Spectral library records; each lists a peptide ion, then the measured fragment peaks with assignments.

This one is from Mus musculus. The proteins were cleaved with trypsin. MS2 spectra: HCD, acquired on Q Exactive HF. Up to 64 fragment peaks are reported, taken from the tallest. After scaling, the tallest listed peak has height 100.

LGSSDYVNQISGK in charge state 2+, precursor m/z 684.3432
120.081 / 33
129.065 / 8
129.102 / 57 y1-H2O
130.086 / 24 y1-NH3
136.076 / 51 Y immonium
141.101 / 11
143.118 / 14 a2
147.113 / 34 y1
149.045 / 21
168.077 / 13
169.097 / 10
171.113 / 21 b2
175.119 / 68
185.163 / 9
197.128 / 14
199.180 / 21
204.134 / 12 y2
214.959 / 11
215.139 / 13
221.084 / 36
225.043 / 23
227.175 / 22
239.093 / 14
243.107 / 9
244.164 / 9
249.158 / 14
258.144 / 8 b3
281.048 / 10
285.010 / 13
286.138 / 13
288.201 / 11
291.166 / 21 y3
299.060 / 15
341.018 / 68
343.236 / 17
352.159 / 8
353.146 / 10
355.070 / 69
359.028 / 100
429.088 / 60
500.199 / 12
517.225 / 13
554.243 / 8
597.254 / 15
622.348 / 10
627.296 / 12
631.363 / 16
641.363 / 36
646.356 / 18 y6
652.286 / 10
667.302 / 32
668.286 / 27
676.314 / 11
703.282 / 8
736.402 / 27
737.387 / 8
745.424 / 19 y7
866.343 / 11
908.488 / 14 y8
1023.508 / 13 y9
1024.498 / 8
1079.537 / 9
1110.525 / 9
1254.564 / 9
Estimated probability: 99%

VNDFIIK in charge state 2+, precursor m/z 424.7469
120.081 / 64 F immonium
126.127 / 4
129.102 / 24 y1-H2O
130.087 / 25 y1-NH3
136.040 / 4
136.076 / 15
139.075 / 6
141.103 / 4
144.102 / 100
146.046 / 5
147.113 / 32 y1
149.024 / 4
155.081 / 7
158.093 / 7
159.092 / 5
163.669 / 4
169.098 / 12
171.114 / 8
173.128 / 6
175.119 / 34
181.098 / 5
186.091 / 12
191.119 / 5
197.092 / 7 b2-NH3
197.127 / 4
199.181 / 8
201.124 / 6
211.180 / 4
214.119 / 9 b2
215.390 / 14
230.077 / 12
233.163 / 10
235.108 / 8
257.187 / 24
260.197 / 34 y2
263.102 / 16
277.177 / 6
285.182 / 6
286.146 / 5
288.202 / 5
299.417 / 4
325.703 / 9
329.146 / 5 b3
360.120 / 6
365.192 / 5
373.279 / 13 y3
376.187 / 14 internal DFI
377.145 / 53 internal NDF
406.224 / 9
408.234 / 5
431.192 / 10
433.219 / 6
450.245 / 23
461.212 / 5
473.203 / 15
490.231 / 20 internal NDFI
520.350 / 14 y4
563.329 / 52
635.374 / 22 y5
650.396 / 11
676.419 / 24
732.388 / 19 y6-NH3
749.420 / 57 y6
Estimated probability: 99%